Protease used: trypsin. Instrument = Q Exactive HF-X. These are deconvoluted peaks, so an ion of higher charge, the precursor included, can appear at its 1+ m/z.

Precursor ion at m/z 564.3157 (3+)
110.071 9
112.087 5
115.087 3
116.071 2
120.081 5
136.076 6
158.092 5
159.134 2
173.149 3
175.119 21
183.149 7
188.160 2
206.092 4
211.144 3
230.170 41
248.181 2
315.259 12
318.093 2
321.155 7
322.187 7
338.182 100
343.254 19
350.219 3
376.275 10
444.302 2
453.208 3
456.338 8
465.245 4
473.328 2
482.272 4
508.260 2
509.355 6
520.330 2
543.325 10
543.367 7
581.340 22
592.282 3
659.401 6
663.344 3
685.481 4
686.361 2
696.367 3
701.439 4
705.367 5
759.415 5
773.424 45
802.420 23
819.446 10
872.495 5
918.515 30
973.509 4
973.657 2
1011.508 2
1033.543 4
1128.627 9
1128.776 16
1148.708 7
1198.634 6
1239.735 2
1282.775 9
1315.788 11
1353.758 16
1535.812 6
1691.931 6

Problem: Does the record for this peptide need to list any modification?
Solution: Yes, report a TMT 6/10/11-plex tag on the N-terminus.

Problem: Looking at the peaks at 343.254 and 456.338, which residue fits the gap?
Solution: The difference is 113.084, which corresponds to leucine or isoleucine (L/I), residue mass 113.084.

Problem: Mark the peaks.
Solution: 175.119 -> y1, 338.182 -> y2, 453.208 -> y3, 819.446 -> y6, 918.515 -> y7, 1033.543 -> y8, 343.254 -> b1, 456.338 -> b2, 543.367 -> b3, 773.424 -> b5, 872.495 -> b6, 1353.758 -> b10, 158.092 -> y1-NH3, 321.155 -> y2-NH3, 592.282 -> y4-NH3, 705.367 -> y5-NH3, 802.420 -> y6-NH3, 315.259 -> a1, 183.149 -> internal PI-CO, 211.144 -> internal PI, 318.093 -> internal SDD, 482.272 -> internal PIRD, 112.087 -> imm(R-NH3), 136.076 -> imm(Y), 230.170 -> tag ion

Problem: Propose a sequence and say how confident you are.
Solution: {"[TMT6plex]-ILSDDVPIRDYR": "99%"}

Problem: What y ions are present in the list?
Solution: y1, y2, y3, y6, y7 and y8.

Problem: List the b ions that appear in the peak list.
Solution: b1, b2, b3, b5, b6 and b10.

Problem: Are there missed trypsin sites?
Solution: The chain stayed uncut after R9, which makes 1.